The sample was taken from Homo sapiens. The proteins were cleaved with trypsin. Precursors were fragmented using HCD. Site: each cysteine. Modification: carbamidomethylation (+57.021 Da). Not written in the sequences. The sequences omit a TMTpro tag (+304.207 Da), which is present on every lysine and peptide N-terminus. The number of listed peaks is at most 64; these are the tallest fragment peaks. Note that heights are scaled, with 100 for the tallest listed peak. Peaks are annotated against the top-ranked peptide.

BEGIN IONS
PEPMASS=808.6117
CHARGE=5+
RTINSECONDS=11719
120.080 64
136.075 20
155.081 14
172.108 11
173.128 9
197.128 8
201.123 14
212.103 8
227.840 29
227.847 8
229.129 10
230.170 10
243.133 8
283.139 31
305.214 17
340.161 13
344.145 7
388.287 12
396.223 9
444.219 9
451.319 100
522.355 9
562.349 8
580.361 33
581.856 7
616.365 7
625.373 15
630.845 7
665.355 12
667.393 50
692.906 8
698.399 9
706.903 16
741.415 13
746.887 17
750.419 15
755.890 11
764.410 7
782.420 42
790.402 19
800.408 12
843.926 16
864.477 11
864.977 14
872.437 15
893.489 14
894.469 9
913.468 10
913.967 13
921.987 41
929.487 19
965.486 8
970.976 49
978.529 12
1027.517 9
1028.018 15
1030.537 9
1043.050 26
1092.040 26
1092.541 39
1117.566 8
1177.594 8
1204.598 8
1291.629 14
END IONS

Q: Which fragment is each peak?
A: 120.080 (imm(F)) | 136.075 (imm(Y)) | 155.081 (int(GP)) | 173.128 (int(SL-CO)) | 201.123 (int(SL)) | 212.103 (int(GPG)) | 243.133 (int(LE)) | 283.139 (int(PGQ)) | 305.214 (intact tag) | 340.161 (int(GPGQ)) | 344.145 (int(LDD)) | 396.223 (int(PGQL)) | 451.319 (y1) | 562.349 (y2-H2O) | 580.361 (y2) | 581.856 (b5-H3PO4^2) | 625.373 (b6-H3PO4^2) | 630.845 (b5^2) | 665.355 (b6-H2O^2) | 667.393 (y3) | 706.903 (b7-H3PO4^2) | 746.887 (b7-H2O^2) | 750.419 (b8-H3PO4^2) | 755.890 (b7^2) | 764.410 (y4-H2O) | 782.420 (y4) | 790.402 (b8-H2O^2) | 843.926 (y13^2) | 864.477 (b10-H3PO4^2) | 864.977 (b10-H3PO4^2 13C) | 872.437 (y14^2) | 913.468 (b10^2) | 913.967 (b10^2 13C) | 921.987 (b11-H3PO4^2) | 929.487 (y5) | 970.976 (b11^2) | 978.529 (b12-H3PO4^2) | 1027.517 (b12^2) | 1028.018 (b12^2 13C) | 1030.537 (y6) | 1043.050 (b13-H3PO4^2) | 1092.040 (b13^2) | 1092.541 (b13^2 13C) | 1117.566 (y7) | 1204.598 (y8) | 1291.629 (y9)

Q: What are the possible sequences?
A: KIS[Phospho]ENSYSLDDLEIGPGQLSSSTFDSEK
Chance of being right: 98%

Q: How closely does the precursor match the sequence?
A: That is an error of +1.0 ppm, since the calculated m/z is 808.6109.

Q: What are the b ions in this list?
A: b5, b7, b10, b11, b12 and b13.